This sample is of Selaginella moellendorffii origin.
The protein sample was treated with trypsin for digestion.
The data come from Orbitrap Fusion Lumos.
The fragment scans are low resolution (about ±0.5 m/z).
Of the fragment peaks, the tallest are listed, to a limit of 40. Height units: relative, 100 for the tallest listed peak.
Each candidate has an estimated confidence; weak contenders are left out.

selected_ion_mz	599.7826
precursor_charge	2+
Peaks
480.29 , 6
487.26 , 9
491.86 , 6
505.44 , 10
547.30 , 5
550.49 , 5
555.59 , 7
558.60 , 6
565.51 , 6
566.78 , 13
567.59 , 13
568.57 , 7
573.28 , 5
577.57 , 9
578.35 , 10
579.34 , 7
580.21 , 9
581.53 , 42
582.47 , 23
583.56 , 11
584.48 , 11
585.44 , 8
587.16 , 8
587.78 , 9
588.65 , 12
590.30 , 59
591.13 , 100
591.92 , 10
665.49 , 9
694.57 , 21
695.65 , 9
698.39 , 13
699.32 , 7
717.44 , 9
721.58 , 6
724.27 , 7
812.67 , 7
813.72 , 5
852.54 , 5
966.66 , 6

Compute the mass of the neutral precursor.
The calculation (m/z − 1.00728) × 2 returns 1197.551 Da.

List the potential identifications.
MTNSAITAM(ox)SR (99%)

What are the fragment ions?
ion	m/z
y4	480.29
y5	581.53
y6	694.57
y8	852.54
y9	966.66
b5	505.44
b5-H2O	487.26
precursor-H2O 2+	591.13
y6 iso1	695.65

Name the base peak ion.
For m/z 591.13, the assignment is precursor-H2O 2+: the whole peptide after loss of water.

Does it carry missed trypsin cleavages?
None.

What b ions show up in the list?
b5.

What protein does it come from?
Uncharacterized protein TIR1B-1 (TIR1B-1, D8R5Z3), residues 423 to 433; number of other genes with the same peptide: 1.